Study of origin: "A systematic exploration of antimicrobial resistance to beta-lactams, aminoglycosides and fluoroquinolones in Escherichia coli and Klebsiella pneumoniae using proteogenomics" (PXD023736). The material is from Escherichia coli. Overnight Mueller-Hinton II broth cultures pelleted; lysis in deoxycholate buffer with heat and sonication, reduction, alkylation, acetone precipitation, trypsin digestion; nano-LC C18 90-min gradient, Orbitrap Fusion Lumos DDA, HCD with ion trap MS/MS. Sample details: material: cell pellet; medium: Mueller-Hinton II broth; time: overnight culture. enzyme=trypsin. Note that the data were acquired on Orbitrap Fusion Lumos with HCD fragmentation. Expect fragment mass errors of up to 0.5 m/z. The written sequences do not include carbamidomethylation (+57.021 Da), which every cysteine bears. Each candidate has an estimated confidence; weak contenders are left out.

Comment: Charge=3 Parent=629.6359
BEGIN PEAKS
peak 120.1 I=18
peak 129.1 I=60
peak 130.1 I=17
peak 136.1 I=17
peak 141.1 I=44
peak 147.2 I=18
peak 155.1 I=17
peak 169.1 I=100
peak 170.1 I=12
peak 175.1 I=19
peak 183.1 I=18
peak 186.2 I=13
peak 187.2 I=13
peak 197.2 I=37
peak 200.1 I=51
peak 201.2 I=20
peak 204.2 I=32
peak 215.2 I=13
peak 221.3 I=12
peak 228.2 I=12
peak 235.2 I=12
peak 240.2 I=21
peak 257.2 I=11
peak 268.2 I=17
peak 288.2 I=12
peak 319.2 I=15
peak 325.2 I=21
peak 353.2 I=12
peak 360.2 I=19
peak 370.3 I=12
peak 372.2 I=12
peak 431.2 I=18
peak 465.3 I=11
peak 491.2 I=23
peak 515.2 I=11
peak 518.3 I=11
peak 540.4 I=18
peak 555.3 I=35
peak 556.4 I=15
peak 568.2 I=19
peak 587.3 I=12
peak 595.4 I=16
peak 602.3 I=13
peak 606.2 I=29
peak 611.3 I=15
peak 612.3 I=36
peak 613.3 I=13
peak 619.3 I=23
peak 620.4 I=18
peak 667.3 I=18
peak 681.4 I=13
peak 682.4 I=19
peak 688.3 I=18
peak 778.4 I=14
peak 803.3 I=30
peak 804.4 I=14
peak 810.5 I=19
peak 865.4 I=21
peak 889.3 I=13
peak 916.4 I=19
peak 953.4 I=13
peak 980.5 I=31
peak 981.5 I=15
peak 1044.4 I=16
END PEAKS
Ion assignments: 147.2 -> y1 +K, 204.2 -> y2 +G, 319.2 -> y3 +D, 491.2 -> y5 +GD, 606.2 -> y6 +N[+0.9840], 360.2 -> y7^2 +I, 953.4 -> y9 +SM[+15.9949], 595.4 -> y11^2 +HV, 810.5 -> y15^2, 169.1 -> b2 +AP, 268.2 -> b3 +V, 129.1 -> y1-H2O, 186.2 -> y2-H2O, 141.1 -> a2, 240.2 -> a3, 136.1 -> imm. Y
Sequence: APVPVYAHVSM[+15.9949]IN[+0.9840]GDDGK (98%)
Formula: C82H127N21O28S | Theoretical neutral mass: 1885.8880 Da | Explained intensity: 35% | Bonds covered: 10 of 17 | Protein: Glutamate--tRNA ligase (gltX, Q8XBN2) | Protein's organism: Escherichia coli | Precursor neutral mass: 1885.886 Da